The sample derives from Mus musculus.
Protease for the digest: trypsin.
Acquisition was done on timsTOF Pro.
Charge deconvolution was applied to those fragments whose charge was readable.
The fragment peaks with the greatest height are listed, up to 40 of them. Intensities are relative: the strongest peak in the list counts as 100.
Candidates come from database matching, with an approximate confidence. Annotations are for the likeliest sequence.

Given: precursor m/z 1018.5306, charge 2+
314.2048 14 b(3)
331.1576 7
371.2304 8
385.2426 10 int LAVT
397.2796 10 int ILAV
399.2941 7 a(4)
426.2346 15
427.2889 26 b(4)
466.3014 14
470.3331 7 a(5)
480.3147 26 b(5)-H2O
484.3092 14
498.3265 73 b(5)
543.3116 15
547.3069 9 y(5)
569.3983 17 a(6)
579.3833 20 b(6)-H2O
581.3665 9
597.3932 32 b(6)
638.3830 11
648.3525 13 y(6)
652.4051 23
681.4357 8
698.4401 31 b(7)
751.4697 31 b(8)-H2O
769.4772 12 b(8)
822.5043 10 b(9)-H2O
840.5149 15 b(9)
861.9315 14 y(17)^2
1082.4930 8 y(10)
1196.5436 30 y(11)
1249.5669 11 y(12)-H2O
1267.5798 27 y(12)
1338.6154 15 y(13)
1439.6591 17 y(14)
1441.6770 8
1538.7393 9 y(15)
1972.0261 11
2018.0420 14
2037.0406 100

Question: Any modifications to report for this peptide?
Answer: Yes, the peptide bears oxidation on M13.

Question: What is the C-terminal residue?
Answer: K (lysine).

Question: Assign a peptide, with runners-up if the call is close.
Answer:
#1 SIILAVTAANTDM(+15.99)ATSEALK: 99%